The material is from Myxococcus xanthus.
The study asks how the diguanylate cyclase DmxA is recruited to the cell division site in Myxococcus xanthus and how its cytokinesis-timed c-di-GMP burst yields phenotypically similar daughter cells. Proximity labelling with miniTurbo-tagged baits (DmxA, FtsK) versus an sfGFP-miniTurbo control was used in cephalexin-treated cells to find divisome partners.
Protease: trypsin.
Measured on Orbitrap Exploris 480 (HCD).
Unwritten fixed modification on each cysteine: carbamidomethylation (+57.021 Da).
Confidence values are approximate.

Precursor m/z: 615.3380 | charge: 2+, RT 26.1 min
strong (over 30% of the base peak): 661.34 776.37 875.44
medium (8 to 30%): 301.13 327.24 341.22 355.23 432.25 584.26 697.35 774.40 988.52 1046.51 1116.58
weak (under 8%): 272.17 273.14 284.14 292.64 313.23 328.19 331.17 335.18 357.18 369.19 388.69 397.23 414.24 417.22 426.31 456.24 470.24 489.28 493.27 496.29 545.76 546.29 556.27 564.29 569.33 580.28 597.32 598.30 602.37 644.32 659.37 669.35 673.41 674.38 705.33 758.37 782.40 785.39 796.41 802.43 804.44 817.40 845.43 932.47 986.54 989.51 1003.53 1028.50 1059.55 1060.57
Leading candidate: IGAIVDPFANGR (confidence 99%)
Molecular formula: C55H88N16O16
Calculated mass: 1228.6564 Da
Precursor mass error: +4.1 ppm
Measured neutral mass: 1228.661 Da
Order not shown by the fragments: A9-R12
Labelled peaks: 327.24 [a4+] | 328.19 [IVD internal] | 331.17 [y6++] | 341.22 [GAIV internal] | 355.23 [b4+] | 388.69 [y7++] | 417.22 [y4+] | 564.29 [y5+] | 569.33 [b6+] | 644.32 [y6-NH3+] | 661.34 [y6+] | 758.37 [y7-H2O+] | 776.37 [y7+] | 875.44 [y8+] | 988.52 [y9+] | 1059.55 [y10+] | 1116.58 [y11+]
Probable second peptide in the scan: HYPWLVGGSADLNPSTK/3 at m/z 614.64, with 301.13 [b2+] | 432.25 [y4+] | 546.29 [y5+] | 584.26 [b4+] | 659.37 [y6+] | 697.35 [b5+] | 774.40 [y7+] | 796.41 [b6+] | 932.47 [y9+] | 1046.51 [y11+]